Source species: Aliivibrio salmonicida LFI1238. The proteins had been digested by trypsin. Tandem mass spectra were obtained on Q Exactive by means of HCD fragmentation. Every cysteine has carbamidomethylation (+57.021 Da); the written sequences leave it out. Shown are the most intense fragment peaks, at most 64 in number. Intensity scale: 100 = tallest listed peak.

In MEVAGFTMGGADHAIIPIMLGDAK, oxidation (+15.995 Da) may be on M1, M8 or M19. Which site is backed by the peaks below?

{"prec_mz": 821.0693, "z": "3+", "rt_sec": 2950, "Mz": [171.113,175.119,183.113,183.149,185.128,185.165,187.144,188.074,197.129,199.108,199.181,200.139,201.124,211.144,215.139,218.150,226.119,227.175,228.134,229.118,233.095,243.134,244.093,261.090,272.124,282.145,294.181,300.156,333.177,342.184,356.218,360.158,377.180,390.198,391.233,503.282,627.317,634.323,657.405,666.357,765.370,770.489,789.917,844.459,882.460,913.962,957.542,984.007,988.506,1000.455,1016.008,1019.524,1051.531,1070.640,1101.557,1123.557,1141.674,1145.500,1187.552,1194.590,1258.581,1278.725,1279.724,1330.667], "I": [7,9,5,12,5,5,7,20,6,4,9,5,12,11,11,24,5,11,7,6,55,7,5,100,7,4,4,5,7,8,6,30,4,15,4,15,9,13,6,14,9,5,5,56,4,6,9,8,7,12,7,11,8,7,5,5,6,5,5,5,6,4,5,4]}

Modification site M8, peptide MEVAGFTM[+15.9949]GGADHAIIPIMLGDAK. Evidence: b2+ at 261.090, b3+ at 360.158 and y21++ at 1051.531. Fits M8. Does not fit M1. Evidence: y6+ at 634.323, y8+ at 844.459 and y9+ at 957.542. Fits M8. Does not fit M19.

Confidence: confident, 99%
Peak annotations: 171.113 int(VA); 183.149 int(IP-CO); 185.128 int(AI); 199.181 int(II-CO); 200.139 y2-H2O+; 201.124 y2-NH3+; 211.144 int(IP); 218.150 y2+; 227.175 int(II); 228.134 int(VAG); 229.118 int(EV); 233.095 a2+; 244.093 int(GAD); 261.090 b2+; 282.145 int(EVA-H2O); 300.156 int(EVA); 333.177 y3+; 342.184 int(PIM); 360.158 b3+; 377.180 int(AGFT); 390.198 y4+; 503.282 y5+; 627.317 int(PIMLGD); 634.323 y6+; 789.917 y16++; 844.459 y8+; 913.962 y18++; 957.542 y9+; 984.007 y20-CH4SO++; 1016.008 y20++; 1019.524 y21-CH4SO++; 1051.531 y21++; 1141.674 y11+; 1278.725 y12+; 1279.724 y12+ M+1